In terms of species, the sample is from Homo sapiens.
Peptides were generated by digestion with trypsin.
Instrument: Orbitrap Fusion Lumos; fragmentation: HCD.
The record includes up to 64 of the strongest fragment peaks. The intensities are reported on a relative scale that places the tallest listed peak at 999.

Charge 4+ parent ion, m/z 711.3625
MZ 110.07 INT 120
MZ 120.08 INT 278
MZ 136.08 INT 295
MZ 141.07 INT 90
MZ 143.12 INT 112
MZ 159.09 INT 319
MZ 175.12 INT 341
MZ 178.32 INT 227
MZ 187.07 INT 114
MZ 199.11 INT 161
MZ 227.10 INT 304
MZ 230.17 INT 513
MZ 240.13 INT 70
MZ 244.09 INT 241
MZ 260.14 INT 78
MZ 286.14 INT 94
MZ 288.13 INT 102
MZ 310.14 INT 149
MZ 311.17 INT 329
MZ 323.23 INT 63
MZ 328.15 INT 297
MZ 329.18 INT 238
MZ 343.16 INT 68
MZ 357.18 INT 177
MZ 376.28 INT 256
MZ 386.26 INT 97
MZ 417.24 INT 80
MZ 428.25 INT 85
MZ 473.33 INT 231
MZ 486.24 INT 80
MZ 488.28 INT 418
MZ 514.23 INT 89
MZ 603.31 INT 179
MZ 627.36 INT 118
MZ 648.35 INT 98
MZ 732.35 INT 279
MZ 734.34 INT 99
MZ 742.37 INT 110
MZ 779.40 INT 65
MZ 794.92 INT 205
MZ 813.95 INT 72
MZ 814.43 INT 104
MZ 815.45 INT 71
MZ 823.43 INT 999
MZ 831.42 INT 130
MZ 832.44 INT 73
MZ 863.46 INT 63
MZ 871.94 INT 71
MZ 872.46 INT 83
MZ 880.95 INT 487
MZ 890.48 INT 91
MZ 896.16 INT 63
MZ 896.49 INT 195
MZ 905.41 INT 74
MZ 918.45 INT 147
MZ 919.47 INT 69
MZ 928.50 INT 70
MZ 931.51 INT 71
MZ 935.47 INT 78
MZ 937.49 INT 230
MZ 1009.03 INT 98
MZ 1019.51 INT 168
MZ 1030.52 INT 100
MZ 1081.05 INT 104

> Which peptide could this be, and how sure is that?
#1 ADGIVPETWIDGPK[+229.1629]DTSVEDALER (near certain)

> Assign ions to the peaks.
159.09 imm. W | 175.12 y1 | 187.07 b2 | 199.11 int. PE-28 | 227.10 int. PE | 230.17 tag ion | 244.09 b3 | 260.14 int. TW-28 | 286.14 int. DGI | 288.13 int. TW | 310.14 int. PET-18 | 328.15 int. PET | 329.18 a4 | 357.18 b4 | 417.24 y3 | 488.28 y4 | 514.23 int. PETW | 603.31 y5 | 732.35 y6 | 794.92 y12^2+ | 814.43 y13-18^2+ | 823.43 y13^2+ | 831.42 y7 | 871.94 y14-18^2+ | 880.95 y14^2+ | 918.45 y8 | 937.49 y15^2+ | 1019.51 y9 | 1030.52 y16^2+ | 1081.05 y17^2+

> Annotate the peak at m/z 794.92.
Identity of m/z 794.92: y12^2+ - the last 12 residues (PKDTSVEDALER), charge 2+.